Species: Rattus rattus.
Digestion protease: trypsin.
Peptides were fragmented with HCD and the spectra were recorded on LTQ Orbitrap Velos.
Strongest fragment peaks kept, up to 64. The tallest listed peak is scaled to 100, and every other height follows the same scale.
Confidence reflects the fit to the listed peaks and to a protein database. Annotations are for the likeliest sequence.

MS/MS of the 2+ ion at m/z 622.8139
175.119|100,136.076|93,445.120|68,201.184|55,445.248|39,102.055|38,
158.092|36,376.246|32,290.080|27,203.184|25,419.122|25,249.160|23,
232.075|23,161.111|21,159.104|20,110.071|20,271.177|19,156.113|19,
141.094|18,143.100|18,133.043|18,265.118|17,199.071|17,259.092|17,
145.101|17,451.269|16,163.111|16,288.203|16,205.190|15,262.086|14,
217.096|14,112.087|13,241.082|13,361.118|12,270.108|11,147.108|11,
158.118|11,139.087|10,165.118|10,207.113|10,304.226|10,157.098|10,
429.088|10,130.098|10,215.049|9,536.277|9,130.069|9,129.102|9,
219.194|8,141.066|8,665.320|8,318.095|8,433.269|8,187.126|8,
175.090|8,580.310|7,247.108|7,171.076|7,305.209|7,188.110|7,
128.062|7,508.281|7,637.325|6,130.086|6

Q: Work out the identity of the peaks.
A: 175.119 [y1 +R], 288.203 [y2 +L], 451.269 [y3 +Y], 580.310 [y4 +E], 376.246 [b1 +[iTRAQ8plex]-A], 536.277 [b2 +C[Carbamidomethyl]], 665.320 [b3 +E], 158.092 [y1-NH3], 271.177 [y2-NH3], 508.281 [a2], 637.325 [a3], 419.122 [internal C[Carbamidomethyl]EE], 102.055 [imm E], 112.087 [imm R-NH3], 133.043 [imm C(cam)], 136.076 [imm Y], 305.209 [tag ion]

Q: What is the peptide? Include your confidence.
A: [iTRAQ8plex]-AC[Carbamidomethyl]EEYLR
Probability: 99%
Other candidates: nothing close

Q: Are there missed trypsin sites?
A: No missed sites.

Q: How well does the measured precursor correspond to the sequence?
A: Error in ppm: -3.3 (calculated m/z 622.8160).